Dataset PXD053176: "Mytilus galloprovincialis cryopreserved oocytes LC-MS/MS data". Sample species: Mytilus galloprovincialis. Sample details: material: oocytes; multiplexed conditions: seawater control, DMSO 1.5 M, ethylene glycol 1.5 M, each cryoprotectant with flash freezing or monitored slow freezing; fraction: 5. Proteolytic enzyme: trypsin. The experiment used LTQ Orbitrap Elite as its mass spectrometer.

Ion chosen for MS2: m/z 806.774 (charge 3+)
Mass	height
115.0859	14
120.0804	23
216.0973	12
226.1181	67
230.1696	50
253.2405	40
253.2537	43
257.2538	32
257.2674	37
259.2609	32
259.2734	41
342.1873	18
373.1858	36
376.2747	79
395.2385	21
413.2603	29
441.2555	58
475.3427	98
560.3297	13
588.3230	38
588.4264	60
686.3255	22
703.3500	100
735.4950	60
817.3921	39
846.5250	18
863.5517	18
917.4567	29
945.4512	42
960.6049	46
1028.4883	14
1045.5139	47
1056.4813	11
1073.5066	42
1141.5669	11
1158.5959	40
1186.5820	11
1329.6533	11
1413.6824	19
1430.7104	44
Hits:
1) RGQVFDNQQIGNTPQFIVK(+229.16), 99%
Mods: a TMT 6/10/11-plex tag on K19
Monoisotopic mass: 2417.3018 Da
Intensity explained: 75%
Bonds covered: 14 of 18
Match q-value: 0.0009
Source protein: Elongation factor 2 (MGAL_10B026869, A0A8B6EYD8)
Residues: 751-769
Species: Mytilus galloprovincialis
Stretches of unproven order: R1-Q3, G11-T13
Assignments:
* 120.0804 = imm F
* 216.0973 = int(NT)
* 226.1181 = int(PQ)
* 230.1696 = whole tag
* 342.1873 = b3
* 373.1858 = int(PQF)
* 376.2747 = y1
* 413.2603 = a4
* 441.2555 = b4
* 475.3427 = y2
* 560.3297 = a5
* 588.3230 = b5
* 588.4264 = y3
* 686.3255 = b6-17
* 703.3500 = b6
* 735.4950 = y4
* 817.3921 = b7
* 846.5250 = y5-17
* 863.5517 = y5
* 917.4567 = a8
* 945.4512 = b8
* 960.6049 = y6
* 1045.5139 = a9
* 1056.4813 = b9-17
* 1073.5066 = b9
* 1158.5959 = a10
* 1186.5820 = b10